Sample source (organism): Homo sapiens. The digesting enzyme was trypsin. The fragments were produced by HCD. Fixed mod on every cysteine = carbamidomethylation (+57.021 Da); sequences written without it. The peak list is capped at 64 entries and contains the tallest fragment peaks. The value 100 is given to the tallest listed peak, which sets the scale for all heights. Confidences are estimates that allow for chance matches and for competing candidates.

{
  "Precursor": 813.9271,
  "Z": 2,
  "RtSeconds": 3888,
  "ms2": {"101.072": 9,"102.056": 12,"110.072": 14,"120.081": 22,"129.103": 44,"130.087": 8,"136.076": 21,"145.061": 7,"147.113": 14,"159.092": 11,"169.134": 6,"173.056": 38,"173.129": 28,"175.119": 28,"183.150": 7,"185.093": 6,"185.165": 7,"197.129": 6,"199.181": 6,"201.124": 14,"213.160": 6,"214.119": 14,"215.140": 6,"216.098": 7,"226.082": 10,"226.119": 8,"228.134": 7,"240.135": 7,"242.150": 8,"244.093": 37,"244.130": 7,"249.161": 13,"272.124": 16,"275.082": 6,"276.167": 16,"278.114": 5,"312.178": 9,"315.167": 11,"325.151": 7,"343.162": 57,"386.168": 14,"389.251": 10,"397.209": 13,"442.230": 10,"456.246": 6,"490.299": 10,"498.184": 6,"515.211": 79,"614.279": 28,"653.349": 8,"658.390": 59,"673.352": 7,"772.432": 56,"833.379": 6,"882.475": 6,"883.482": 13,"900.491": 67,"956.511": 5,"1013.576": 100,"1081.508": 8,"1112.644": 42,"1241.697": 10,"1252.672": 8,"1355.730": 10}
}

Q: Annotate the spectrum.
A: 175.119 = y1 +R, 276.167 = y2 +T, 389.251 = y3 +I, 490.299 = y4 +T, 658.390 = y6 +PA, 772.432 = y7 +N, 900.491 = y8 +Q, 1013.576 = y9 +I, 1112.644 = y10 +V, 1241.697 = y11 +E, 1355.730 = y12 +N, 173.056 = b1 +(carb)-E, 272.124 = b2 +V, 386.168 = b3 +N, 515.211 = b4 +E, 614.279 = b5 +V, 882.475 = y8-H2O, 498.184 = b4-NH3, 145.061 = a1, 244.130 = a2, 185.165 = internal VI-CO, 197.129 = internal TI-H2O, 213.160 = internal VI, 214.119 = internal VN, 215.140 = internal TI, 216.098 = internal NE-CO, 226.082 = internal NE-H2O, 242.150 = internal IQ, 244.093 = internal NE, 325.151 = internal VNE-H2O, 343.162 = internal VNE, 442.230 = internal VNEV, 456.246 = internal NEVI, 101.072 = Q immonium, 102.056 = E immonium

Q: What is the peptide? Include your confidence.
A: (carb)-EVNEVIQNPATITR (99%)

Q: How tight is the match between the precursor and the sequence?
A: The m/z should be 813.9259 in theory, so the error is +1.4 ppm.

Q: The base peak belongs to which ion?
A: The ion observed at m/z 1013.576 is y9. It represents the last 9 residues (IQNPATITR), charge 1+.